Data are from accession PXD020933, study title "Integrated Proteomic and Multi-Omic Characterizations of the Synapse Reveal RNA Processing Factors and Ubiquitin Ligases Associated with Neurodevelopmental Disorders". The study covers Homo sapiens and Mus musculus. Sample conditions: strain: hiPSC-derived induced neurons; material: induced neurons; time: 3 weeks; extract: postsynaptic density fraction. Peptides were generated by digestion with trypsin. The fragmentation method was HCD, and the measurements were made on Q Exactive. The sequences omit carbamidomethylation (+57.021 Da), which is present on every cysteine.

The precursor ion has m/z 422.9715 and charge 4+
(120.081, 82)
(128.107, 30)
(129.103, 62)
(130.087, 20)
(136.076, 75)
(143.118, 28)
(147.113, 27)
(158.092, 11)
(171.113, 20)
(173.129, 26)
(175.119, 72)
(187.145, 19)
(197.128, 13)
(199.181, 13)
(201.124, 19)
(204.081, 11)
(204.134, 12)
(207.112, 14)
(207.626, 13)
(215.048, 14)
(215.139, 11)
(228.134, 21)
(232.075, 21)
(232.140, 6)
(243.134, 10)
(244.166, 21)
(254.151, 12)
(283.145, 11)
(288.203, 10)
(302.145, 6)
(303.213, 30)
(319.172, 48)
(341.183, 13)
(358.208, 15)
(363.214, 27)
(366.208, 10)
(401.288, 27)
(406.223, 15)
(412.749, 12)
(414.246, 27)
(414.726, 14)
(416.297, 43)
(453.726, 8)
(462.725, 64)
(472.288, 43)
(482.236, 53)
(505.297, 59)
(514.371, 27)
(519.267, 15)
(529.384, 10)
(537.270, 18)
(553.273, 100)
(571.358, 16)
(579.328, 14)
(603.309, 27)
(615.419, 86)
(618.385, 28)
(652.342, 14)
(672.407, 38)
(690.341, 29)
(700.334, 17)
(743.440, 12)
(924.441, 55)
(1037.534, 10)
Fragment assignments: 175.119 (y1 +R), 232.140 (y2 +G), 319.172 (y3 +S), 482.236 (y4 +Y), 553.273 (y5 +A), 652.342 (y6 +V), 579.328 (b5), 924.441 (b8 +ETD), 462.725 (b8++), 1037.534 (b9 +I), 519.267 (b9++), 158.092 (y1-NH3), 302.145 (y3-NH3), 603.309 (y11-H2O++), 136.076 (imm(Y))
Ranked matches:
1. KHEAIETDIVAYSGR	99%
Mods: none
Formula: C73H117N21O25
Calculated monoisotopic mass: 1687.8529 Da
Precursor error: +2.3 ppm
Explained intensity: 33%
Measured neutral mass: 1687.857 Da